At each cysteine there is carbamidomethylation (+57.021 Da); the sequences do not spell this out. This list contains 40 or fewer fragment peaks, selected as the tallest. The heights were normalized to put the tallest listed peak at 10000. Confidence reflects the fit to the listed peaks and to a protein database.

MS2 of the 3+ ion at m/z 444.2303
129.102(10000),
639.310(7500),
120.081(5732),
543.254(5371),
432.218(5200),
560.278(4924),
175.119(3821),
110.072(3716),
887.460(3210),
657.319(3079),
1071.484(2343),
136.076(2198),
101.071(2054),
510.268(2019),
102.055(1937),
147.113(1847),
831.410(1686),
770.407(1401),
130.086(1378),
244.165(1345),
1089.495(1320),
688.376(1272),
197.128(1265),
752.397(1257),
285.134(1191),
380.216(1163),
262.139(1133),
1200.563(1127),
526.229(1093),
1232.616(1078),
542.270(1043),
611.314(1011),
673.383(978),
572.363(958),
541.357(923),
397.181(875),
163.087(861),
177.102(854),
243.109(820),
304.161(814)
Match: LKEEFGDHSIR
Confidence: 0.75
Also possible: KDVKPSDQEQR picked at isotope +1 0.10
Observed mass: 1329.669 Da
Fragment matches under the best match:
120.08: imm(F)
175.12: y1
110.07: imm(H)
1071.48: y9-H2O
102.06: imm(E)
831.41: y7
1089.50: y9
1200.56: y10-NH3

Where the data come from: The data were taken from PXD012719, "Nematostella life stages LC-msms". Sample species: Nematostella vectensis. Digestion enzyme: trypsin. Measured on Q Exactive. Charge deconvolution was applied to those fragments whose charge was readable.